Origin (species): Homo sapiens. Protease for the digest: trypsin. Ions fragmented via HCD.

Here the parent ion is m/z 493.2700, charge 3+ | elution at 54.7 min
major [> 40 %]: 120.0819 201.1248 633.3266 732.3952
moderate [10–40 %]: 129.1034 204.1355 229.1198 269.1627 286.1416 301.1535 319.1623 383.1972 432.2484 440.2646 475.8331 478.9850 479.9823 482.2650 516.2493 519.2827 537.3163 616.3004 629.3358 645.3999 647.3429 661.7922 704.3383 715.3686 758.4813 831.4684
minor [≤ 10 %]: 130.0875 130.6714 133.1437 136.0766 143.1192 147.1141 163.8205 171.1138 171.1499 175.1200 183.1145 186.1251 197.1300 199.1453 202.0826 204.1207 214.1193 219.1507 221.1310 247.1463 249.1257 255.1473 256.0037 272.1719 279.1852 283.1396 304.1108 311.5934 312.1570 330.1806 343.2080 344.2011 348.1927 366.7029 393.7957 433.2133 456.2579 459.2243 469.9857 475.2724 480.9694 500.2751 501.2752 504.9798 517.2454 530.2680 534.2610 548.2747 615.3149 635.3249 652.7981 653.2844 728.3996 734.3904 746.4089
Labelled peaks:
- 147.1141: y_1 +K
- 204.1355: y_2 +G
- 319.1623: y_3 +D
- 432.2484: y_4 +L
- 519.2827: y_5 +S
- 633.3266: y_6 +N
- 732.3952: y_7 +V
- 366.7029: y_7^2
- 831.4684: y_8 +V
- 171.1138: b_2 +VA
- 286.1416: b_3 +N(+0.98)
- 500.2751: b_5 +LT
- 647.3429: b_6 +F
- 746.4089: b_7 +V
- 129.1034: y_1-18
- 130.0875: y_1-17
- 186.1251: y_2-18
- 301.1535: y_3-18
- 501.2752: y_5-18
- 615.3149: y_6-18
- 616.3004: y_6-17
- 715.3686: y_7-17
- 482.2650: b_5-18
- 629.3358: b_6-18
- 728.3996: b_7-18
- 143.1192: a_2
- 171.1499: internal-VV-28
- 183.1145: internal-SL-18
- 199.1453: internal-VV
- 201.1248: internal-SL
- 202.0826: internal-NS
- 214.1193: internal-VN
- 219.1507: internal-FV-28
- 221.1310: internal-TF-28
- 229.1198: internal-N(+0.98)L
- 247.1463: internal-FV
- 249.1257: internal-TF
- 330.1806: internal-TFV-18
- 348.1927: internal-TFV
- 120.0819: Imm-F
Proposed peptides:
  VAN(+0.98)LTFVVNSLDGK - very high
PTMs: deamidation on N3 | Elemental formula: C66H108N16O22 | Mass error: +3.9 ppm | Share of listed intensity explained: 62% | Backbone bonds with an ion: 11 of 13 | Organism: Homo sapiens | Order not shown by the fragments: V1-A2, L4-T5